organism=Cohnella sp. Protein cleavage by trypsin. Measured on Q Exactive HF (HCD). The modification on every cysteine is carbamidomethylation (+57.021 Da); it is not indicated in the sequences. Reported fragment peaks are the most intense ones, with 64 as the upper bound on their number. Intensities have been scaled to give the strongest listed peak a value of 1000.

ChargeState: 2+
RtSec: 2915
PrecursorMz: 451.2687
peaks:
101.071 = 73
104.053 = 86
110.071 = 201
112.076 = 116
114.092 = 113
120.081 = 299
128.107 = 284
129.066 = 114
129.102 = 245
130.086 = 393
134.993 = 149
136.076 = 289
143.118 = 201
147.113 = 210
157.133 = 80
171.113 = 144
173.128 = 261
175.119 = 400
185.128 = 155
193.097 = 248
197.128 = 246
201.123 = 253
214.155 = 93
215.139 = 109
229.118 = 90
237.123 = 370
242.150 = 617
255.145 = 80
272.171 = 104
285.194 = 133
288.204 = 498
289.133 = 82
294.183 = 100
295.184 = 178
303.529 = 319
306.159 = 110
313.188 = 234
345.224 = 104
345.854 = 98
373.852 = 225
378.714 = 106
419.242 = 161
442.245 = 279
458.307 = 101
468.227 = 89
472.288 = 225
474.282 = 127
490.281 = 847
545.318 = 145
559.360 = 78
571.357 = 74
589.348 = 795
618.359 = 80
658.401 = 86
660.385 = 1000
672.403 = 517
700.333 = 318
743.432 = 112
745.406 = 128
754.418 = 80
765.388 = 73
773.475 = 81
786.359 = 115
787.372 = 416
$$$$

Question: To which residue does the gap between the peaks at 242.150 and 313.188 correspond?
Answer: They sit 71.038 apart, and that matches alanine (A) (residue mass 71.037).

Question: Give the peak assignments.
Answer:
- y1 +R, 175.119
- y2 +M, 306.159
- y3 +I, 419.242
- y4 +A, 490.281
- y5 +V, 589.348
- y6 +A, 660.385
- y7 +L, 773.475
- b2 +AG, 129.066
- b3 +L, 242.150
- b4 +A, 313.188
- y2-NH3, 289.133
- a2, 101.071
- a3, 214.155
- a4, 285.194
- immonium M, 104.053

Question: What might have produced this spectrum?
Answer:
#1 AGLAVAIMR - firm

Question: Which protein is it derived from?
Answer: L-fucose isomerase (fucI, A0ABT6TFW0, Cohnella hashimotonis), residues 171 to 179.

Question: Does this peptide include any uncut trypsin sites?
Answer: It has none.

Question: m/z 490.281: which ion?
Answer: m/z 490.281 is due to y4, that is, the last 4 residues (AIMR), charge 1+.